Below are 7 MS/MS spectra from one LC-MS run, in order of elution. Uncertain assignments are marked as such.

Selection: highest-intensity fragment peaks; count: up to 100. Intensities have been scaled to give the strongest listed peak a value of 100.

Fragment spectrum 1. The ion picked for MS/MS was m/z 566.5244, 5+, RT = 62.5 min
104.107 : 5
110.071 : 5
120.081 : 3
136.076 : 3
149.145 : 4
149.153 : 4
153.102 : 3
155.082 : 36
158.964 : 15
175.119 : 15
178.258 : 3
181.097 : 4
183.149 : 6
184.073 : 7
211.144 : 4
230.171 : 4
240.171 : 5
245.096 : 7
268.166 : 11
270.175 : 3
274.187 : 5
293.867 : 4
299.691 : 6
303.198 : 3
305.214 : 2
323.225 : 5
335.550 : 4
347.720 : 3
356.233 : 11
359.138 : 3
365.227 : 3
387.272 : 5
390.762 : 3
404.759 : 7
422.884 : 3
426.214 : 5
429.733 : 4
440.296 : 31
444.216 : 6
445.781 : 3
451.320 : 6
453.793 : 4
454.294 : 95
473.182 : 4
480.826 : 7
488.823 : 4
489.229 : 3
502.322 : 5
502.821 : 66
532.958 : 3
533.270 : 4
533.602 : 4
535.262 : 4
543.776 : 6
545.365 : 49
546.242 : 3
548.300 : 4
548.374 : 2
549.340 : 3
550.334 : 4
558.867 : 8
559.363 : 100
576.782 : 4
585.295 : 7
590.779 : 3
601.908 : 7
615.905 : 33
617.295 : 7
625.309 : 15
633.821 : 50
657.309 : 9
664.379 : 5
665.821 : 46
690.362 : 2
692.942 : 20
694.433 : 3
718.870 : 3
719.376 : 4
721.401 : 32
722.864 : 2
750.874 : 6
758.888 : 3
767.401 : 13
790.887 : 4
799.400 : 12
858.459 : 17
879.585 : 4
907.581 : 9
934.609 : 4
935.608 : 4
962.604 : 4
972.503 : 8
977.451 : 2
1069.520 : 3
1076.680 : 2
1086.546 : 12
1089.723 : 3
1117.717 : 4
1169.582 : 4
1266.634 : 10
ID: (+304.21)-HRIPVPILPGLPM(+15.99)NNHGNYIVR picked at isotope +1
Assignment confidence: 95%
Explained intensity: 74%
Annotation:
- 175.119: y1
- 274.187: y2
- 387.272: y3
- 550.334: y4
- 664.379: y5
- 721.401: y6
- 858.459: y7
- 429.733: y7²⁺
- 972.503: y8
- 1086.546: y9
- 543.776: y9²⁺
- 617.295: y10²⁺
- 665.821: y11²⁺
- 444.216: y11³⁺
- 750.874: y13²⁺
- 799.400: y14²⁺
- 533.270: y14³⁺
- 299.691: b2²⁺
- 356.233: b3²⁺
- 404.759: b4²⁺
- 270.175: b4³⁺
- 907.581: b5
- 454.294: b5²⁺
- 303.198: b5³⁺
- 502.821: b6²⁺
- 335.550: b6³⁺
- 1117.717: b7
- 559.363: b7²⁺
- 615.905: b8²⁺
- 692.942: b10²⁺
- 1069.520: y9-NH3
- 535.262: y9-NH3²⁺
- 1169.582: y10-CH4SO
- 585.295: y10-CH4SO²⁺
- 1266.634: y11-CH4SO
- 633.821: y11-CH4SO²⁺
- 657.309: y11-NH3²⁺
- 718.870: y13-CH4SO²⁺
- 767.401: y14-CH4SO²⁺
- 790.887: y14-NH3²⁺
- 694.433: b3-NH3
- 347.720: b3-NH3²⁺
- 445.781: b5-NH3²⁺
- 879.585: a5
- 1089.723: a7
- 155.082: internal PG
- 183.149: internal IP-CO
- 211.144: internal IP
- 245.096: internal PM(+15.99)
- 268.166: internal LPG
- 359.138: internal PM(+15.99)N
- 473.182: internal PM(+15.99)NN
- 110.071: imm. H
- 136.076: imm. Y
- 305.214: tag ion
- 533.602: y14³⁺ iso1
- 719.376: y13-CH4SO²⁺ iso1

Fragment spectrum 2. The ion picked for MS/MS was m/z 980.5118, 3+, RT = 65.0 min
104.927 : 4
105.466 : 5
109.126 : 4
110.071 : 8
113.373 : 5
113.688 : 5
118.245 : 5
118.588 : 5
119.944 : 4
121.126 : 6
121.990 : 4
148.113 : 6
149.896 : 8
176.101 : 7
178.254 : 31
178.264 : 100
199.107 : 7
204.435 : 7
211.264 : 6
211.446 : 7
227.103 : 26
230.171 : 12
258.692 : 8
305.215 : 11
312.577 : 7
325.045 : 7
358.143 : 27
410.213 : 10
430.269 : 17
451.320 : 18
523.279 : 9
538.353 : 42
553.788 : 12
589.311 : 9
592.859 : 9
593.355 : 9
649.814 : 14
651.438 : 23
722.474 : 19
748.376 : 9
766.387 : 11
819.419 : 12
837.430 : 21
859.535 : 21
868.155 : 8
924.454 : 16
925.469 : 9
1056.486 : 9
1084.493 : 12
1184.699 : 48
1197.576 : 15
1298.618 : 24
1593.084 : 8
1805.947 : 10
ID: (+304.21)-DTASSASC(+57.02)LTPEMVPEVHAISK(+304.21) picked at isotope +1
Assignment confidence: 99%
Explained intensity: 52%
Annotation:
- 451.320: y1
- 538.353: y2
- 651.438: y3
- 722.474: y4
- 859.535: y5
- 430.269: y5²⁺
- 1184.699: y8
- 592.859: y8²⁺
- 766.387: b5
- 837.430: b6
- 924.454: b7
- 1084.493: b8
- 1197.576: b9
- 1298.618: b10
- 748.376: b5-H2O
- 819.419: b6-H2O
- 199.107: internal TP
- 227.103: internal PE
- 358.143: internal PEM
- 110.071: imm. H
- 305.215: tag ion

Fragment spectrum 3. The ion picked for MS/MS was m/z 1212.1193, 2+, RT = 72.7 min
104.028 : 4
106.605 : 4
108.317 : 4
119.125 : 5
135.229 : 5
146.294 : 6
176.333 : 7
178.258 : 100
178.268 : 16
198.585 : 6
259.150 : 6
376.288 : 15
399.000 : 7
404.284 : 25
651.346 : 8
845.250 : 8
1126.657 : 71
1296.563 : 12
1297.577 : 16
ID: (+304.21)-VSC(+57.02)EASGDADPLQSLSAGVVR picked at isotope +1
Assignment confidence: 60%
Annotation:
- 1126.657: y11
- 404.284: b1
- 651.346: b3
- 1296.563: b10
- 376.288: a1
- 1297.577: b10 iso1

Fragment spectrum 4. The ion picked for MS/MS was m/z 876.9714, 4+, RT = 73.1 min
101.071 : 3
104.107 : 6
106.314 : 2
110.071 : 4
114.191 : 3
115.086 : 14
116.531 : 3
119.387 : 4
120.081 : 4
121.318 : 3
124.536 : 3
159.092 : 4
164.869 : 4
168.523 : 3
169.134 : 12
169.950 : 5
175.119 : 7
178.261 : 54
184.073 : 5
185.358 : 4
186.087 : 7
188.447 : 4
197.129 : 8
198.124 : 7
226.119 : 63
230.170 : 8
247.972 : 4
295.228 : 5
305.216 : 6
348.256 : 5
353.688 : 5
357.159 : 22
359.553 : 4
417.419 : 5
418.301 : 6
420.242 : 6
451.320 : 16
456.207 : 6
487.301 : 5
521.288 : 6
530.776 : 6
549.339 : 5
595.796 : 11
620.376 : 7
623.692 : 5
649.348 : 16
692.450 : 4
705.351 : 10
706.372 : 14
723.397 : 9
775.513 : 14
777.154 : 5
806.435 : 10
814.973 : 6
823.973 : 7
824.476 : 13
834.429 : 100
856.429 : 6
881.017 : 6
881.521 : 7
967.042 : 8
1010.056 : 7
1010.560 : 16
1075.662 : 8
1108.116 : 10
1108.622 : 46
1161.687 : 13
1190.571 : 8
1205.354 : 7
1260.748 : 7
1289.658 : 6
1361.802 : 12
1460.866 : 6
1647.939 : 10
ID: (+304.21)-DTQGQPQMVPVSGDLGEVTVSGLEPARK(+304.21) picked at isotope +1
Assignment confidence: 99%
Explained intensity: 49%
Annotation:
- 451.320: y1
- 775.513: y4
- 1161.687: y8
- 1260.748: y9
- 1361.802: y10
- 1460.866: y11
- 823.973: y13²⁺
- 1010.056: y17²⁺
- 1108.116: y19²⁺
- 420.242: b1
- 521.288: b2
- 649.348: b3
- 706.372: b4
- 834.429: b5
- 1190.571: b8
- 1289.658: b9
- 814.973: y13-H2O²⁺
- 806.435: a5
- 357.159: internal PQM
- 456.207: internal PVSGD
- 101.071: imm. Q
- 305.216: tag ion
- 824.476: y13²⁺ iso1
- 1010.560: y17²⁺ iso1
- 1108.622: y19²⁺ iso1

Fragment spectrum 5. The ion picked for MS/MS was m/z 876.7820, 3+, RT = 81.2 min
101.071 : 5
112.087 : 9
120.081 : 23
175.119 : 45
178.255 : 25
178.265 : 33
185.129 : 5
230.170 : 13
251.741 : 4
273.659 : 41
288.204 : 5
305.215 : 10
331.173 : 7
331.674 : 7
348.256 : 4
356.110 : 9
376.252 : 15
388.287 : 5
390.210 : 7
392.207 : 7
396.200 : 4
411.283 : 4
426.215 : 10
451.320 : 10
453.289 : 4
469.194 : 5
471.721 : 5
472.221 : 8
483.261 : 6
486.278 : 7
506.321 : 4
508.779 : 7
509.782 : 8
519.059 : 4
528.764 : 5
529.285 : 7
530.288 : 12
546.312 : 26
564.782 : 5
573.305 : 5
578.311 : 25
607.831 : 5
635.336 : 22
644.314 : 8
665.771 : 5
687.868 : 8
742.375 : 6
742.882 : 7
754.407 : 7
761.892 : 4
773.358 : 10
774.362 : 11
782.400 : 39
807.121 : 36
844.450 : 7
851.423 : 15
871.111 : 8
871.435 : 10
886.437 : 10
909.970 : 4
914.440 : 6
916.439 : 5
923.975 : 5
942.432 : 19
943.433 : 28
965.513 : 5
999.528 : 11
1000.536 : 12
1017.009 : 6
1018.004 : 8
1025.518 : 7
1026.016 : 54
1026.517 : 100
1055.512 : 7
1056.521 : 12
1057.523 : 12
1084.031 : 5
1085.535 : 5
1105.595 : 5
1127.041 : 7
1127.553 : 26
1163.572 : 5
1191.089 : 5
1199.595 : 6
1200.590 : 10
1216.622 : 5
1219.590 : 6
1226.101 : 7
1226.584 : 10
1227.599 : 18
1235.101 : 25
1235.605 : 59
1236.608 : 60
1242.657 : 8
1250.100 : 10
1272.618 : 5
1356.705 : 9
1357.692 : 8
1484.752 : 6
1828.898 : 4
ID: (+304.21)-ASDGFC(+57.02)IAQNIELIEDSQRR picked at isotope +2
Assignment confidence: 90%
Other possibilities: (+304.21)-ASDGFC(+57.02)IAQN(+0.98)IELIEDSQRR picked at isotope +1 - 10%
Deamidation and a 13C precursor both add about 1 Da.
Explained intensity: 42%
Annotation (first sequence):
- 175.119: y1
- 546.312: y4
- 273.659: y4²⁺
- 331.173: y5²⁺
- 508.779: y8²⁺
- 573.305: y9²⁺
- 376.252: b1
- 578.311: b3
- 635.336: b4
- 782.400: b5
- 942.432: b6
- 1055.512: b7
- 529.285: y4-NH3
- 644.314: y5-NH3
- 773.358: y6-NH3
- 886.437: y7-NH3
- 999.528: y8-NH3
- 564.782: y9-NH3²⁺
- 742.375: y12-NH3²⁺
- 1236.608: b9-H2O
- 348.256: a1
- 754.407: a5
- 914.440: a6
- 101.071: imm. Q
- 112.087: imm. R-NH3
- 120.081: imm. F
- 305.215: tag ion
- 331.674: y5²⁺ iso1
- 530.288: y4-NH3 iso1
- 742.882: y12-NH3²⁺ iso1
- 774.362: y6-NH3 iso1
- 943.433: b6 iso1
- 1000.536: y8-NH3 iso1
- 1056.521: b7 iso1
- 1057.523: b7 iso2

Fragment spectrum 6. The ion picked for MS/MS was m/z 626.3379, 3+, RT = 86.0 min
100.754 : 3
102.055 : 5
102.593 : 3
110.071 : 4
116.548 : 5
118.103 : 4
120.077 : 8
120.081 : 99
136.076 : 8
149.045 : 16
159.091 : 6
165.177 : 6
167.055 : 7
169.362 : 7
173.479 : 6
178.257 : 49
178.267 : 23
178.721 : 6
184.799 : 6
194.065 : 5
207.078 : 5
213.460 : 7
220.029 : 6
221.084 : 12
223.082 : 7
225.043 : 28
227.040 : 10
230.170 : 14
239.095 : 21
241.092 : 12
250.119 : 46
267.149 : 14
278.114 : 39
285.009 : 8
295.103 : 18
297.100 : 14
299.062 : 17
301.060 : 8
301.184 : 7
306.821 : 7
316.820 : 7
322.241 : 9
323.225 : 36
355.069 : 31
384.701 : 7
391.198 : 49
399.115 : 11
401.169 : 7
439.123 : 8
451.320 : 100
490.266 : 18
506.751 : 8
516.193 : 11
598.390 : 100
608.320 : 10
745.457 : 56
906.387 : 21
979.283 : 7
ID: NYIVEDGDIIFFK(+304.21)
Assignment confidence: 99%
Explained intensity: 51%
Annotation:
- 451.320: y1
- 598.390: y2
- 745.457: y3
- 278.114: b2
- 391.198: b3
- 490.266: b4
- 906.387: b8
- 250.119: a2
- 401.169: internal VEDG
- 102.055: imm. E
- 120.081: imm. F
- 136.076: imm. Y

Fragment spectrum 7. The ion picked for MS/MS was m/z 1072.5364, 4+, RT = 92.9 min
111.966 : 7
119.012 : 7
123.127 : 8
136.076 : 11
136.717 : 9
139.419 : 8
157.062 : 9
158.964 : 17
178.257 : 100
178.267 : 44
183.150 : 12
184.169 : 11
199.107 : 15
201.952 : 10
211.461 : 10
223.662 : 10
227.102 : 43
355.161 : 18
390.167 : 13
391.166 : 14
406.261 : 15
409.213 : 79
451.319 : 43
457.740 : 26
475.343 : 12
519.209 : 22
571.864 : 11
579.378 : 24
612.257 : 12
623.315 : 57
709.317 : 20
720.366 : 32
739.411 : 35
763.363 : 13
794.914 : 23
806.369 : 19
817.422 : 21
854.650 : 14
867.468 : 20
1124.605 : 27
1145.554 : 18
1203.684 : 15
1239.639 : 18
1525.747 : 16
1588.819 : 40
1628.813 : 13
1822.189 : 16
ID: (+304.21)-TC(+57.02)GPPPPIDNGDITSLSLPEYEPLSSVDYQC(+57.02)QK(+304.21) picked at isotope +1
Assignment confidence: 90%
Explained intensity: 37%
Annotation:
- 451.319: y1
- 579.378: y2
- 739.411: y3
- 867.468: y4
- 1145.554: y6
- 1628.813: y11
- 406.261: b1
- 623.315: b3
- 720.366: b4
- 817.422: b5
- 1124.605: b8
- 1239.639: b9
- 1525.747: b12
- 390.167: internal PEY
- 519.209: internal PEYE
- 136.076: imm. Y

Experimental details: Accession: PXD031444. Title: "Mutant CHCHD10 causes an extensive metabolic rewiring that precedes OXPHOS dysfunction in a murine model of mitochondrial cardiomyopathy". Taxonomy: Mus musculus. Enzyme used for proteolysis: trypsin. The spectra come from Orbitrap Fusion Lumos, and fragmentation was by HCD.